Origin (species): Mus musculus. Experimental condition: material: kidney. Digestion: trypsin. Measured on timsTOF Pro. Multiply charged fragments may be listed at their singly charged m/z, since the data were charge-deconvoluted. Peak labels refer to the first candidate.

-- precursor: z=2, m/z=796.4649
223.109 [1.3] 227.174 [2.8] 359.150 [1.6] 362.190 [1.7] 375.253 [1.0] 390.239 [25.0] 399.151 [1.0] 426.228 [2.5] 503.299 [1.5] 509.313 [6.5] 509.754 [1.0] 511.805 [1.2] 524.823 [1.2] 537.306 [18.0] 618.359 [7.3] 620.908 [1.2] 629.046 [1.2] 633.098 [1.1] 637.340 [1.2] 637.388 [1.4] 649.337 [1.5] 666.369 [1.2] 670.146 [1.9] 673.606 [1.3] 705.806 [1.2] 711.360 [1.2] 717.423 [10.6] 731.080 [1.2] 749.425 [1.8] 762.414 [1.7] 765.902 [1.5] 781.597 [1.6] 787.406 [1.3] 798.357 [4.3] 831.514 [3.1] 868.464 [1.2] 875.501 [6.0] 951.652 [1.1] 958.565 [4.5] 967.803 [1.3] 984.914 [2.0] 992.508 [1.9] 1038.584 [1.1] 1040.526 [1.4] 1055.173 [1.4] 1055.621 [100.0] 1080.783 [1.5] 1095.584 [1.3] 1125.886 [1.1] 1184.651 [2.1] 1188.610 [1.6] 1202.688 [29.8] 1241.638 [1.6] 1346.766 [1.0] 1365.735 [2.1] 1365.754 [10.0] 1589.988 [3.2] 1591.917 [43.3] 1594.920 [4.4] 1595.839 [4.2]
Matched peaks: 618.359 = y5, 717.423 = y6 +V, 958.565 = y8 +QI, 1055.621 = y9 +P, 1202.688 = y10 +F, 1365.754 = y11 +Y, 227.174 = b2 +IL, 390.239 = b3 +Y, 537.306 = b4 +F, 762.414 = b6 +PQ, 875.501 = b7 +I, 1346.766 = b11, 1038.584 = y9-NH3, 509.313 = a4, 1591.917 = precursor
Rank 1: ILYFPQIVSK[hydroxyisobutyryl]AAR (high)
Mods: hydroxyisobutyrylation on K10
Formula: C76H122N18O19
Calculated mass: 1590.9134 Da
Error: +1.2 ppm
Matched intensity: 78%
Backbone bonds with an ion: 8 of 12
Precursor neutral mass: 1590.915 Da
Residues the ladder does not order: S9-A11, A12-R13